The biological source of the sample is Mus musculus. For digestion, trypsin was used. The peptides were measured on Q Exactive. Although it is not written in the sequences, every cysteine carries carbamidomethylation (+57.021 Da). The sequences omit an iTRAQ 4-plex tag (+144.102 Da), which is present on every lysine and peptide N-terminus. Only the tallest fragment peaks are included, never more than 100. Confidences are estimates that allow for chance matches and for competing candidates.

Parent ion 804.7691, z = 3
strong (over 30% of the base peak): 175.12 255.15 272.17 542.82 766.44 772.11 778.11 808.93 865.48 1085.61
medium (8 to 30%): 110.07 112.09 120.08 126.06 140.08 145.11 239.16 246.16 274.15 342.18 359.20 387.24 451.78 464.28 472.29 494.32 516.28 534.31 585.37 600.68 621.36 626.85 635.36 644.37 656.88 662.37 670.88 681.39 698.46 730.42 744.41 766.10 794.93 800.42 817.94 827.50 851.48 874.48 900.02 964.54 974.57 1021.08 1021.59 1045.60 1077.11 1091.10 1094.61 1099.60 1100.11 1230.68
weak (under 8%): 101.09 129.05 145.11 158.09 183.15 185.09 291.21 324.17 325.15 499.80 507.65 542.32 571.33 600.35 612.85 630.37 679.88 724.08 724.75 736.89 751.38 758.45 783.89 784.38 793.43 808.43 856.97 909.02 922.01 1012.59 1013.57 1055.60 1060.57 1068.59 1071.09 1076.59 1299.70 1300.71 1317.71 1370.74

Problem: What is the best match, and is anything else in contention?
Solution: ELEKRAS(ph)GQAFELILSPR
Posterior probability: 0.99

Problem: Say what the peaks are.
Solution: 112.09 = R-NH3 immonium; 120.08 = F immonium; 145.11 = tag ion; 158.09 = y1-NH3; 175.12 = y1; 185.09 = internal SP; 246.16 = a1; 255.15 = y2-NH3; 272.17 = y2; 274.15 = b1; 342.18 = y3-NH3; 359.20 = y3; 387.24 = b2; 464.28 = b5-NH3++; 472.29 = y4; 499.80 = b6-NH3++; 516.28 = b3; 542.82 = b7-H3PO4++; 571.33 = b8-H3PO4++; 585.37 = y5; 635.36 = b9-H3PO4++; 670.88 = b10-H3PO4++; 698.46 = y6; 744.41 = b11-H3PO4++; 772.11 = precursor-H3PO4+++; 808.93 = b12-H3PO4++; 827.50 = y7; 865.48 = b13-H3PO4++; 900.02 = y15-H3PO4++; 922.01 = b14-H3PO4++; 964.54 = y16-H3PO4++; 974.57 = y8; 1021.08 = y17-H3PO4++; 1021.59 = y17-H3PO4++ 13C; 1045.60 = y9; 1230.68 = y11; 1299.70 = y12-H3PO4; 1300.71 = y12-H3PO4 13C; 1370.74 = y13-H3PO4

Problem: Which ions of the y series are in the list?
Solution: y1, y2, y3, y4, y5, y6, y7, y8, y9 and y11.

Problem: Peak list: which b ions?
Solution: b1, b2 and b3.

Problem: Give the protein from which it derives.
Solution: Stathmin (Stmn1, P54227), residues 10 to 27.

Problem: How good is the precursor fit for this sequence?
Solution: m/z (calc) = 804.7679; error = +1.5 ppm.